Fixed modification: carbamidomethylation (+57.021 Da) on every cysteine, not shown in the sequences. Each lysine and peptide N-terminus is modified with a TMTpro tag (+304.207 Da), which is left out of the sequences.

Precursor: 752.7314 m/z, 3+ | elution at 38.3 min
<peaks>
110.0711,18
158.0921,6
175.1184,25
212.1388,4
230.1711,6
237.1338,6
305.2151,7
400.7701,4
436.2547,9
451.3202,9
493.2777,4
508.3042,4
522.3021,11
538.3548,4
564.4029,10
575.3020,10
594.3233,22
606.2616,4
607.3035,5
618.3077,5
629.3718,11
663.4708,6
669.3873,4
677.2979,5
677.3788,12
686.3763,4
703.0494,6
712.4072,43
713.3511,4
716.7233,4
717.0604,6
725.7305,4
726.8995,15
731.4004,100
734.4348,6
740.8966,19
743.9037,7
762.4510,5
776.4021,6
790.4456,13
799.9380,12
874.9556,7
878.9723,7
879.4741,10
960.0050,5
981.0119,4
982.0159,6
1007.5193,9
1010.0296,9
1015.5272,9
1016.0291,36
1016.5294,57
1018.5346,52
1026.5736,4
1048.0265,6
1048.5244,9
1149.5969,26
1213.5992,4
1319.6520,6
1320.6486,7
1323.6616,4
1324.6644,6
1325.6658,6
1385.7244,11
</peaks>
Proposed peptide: MGTPVPRPPQDM(+15.99)GQIGVR
P(correct): 90%
Modified residues: oxidation on M12
Calculated monoisotopic mass: 2255.1839 Da
Explained intensity: 43%
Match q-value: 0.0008
Protein match: Splicing factor 3B subunit 2 (SF3B2, Q13435)
Position in protein: 199-216
Taxon: Homo sapiens
Observed mass: 2255.172 Da
Peak labels: y1+ +R = 175.1184; y6+ = 629.3718; y7+ +M(+15.99) = 776.4021; y11+ = 1213.5992; y11++ = 607.3035; b1+ +M = 436.2547; b2+ +G = 493.2777; b3+ +T = 594.3233; b5+ +PV = 790.4456; b7++ +PR = 522.3021; b11++ = 740.8966; y1-NH3+ = 158.0921; y7-CH4SO+ = 712.4072; y11-CH4SO+ = 1149.5969; y11-CH4SO++ = 575.3020; b7-NH3+ = 1026.5736; a5+ = 762.4510; parent-CH4SO+++ = 731.4004; intact tag = 305.2151

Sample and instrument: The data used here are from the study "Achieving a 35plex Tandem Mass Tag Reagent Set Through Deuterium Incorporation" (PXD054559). The material is from Homo sapiens. Peptides were produced with trypsin as the protease. For these spectra the fragmentation method was HCD.